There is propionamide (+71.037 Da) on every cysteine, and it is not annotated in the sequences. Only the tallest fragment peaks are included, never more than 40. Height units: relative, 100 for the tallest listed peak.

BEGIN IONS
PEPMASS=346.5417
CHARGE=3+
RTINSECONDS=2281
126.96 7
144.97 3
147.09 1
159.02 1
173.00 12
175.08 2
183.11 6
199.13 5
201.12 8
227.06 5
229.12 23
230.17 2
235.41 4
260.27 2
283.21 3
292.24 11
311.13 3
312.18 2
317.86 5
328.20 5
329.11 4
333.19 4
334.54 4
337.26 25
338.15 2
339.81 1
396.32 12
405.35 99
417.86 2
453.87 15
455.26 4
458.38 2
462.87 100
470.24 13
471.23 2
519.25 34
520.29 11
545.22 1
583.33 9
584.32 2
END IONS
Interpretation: IDILIGTHR
Posterior probability: 99%
Competing matches: none
Formula: C46H80N14O13
Theoretical neutral mass: 1036.6029 Da
Explained intensity: 65%
Bond coverage: 4 of 8
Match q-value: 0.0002
Observed mass: 1036.603 Da
Stretches of unproven order: G6-R9
Fragment ions: 201.12 = a2 | 229.12 = b2 | 292.24 = y5++ | 396.32 = y7-H2O++ or y3-NH3 | 405.35 = y7++ | 453.87 = y8-H2O++ | 455.26 = b4 | 462.87 = y8++ | 470.24 = y4 | 471.23 = y4 13C | 583.33 = y5 | 584.32 = y5 13C

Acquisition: Experimental condition: run type: fraction series; organism: Methanosaeta and Candidatus Velamenicoccus archaeovorus (enrichment culture); material: cells; medium: methanogenic medium with limonene as carbon source; extract: 10 000 S pellet (10kS cells); fraction: gel slice 04. Proteins were cut into peptides with trypsin. Which instrument and fragmentation? LTQ Orbitrap Velos and CID. Fragment tolerance: 0.5 m/z.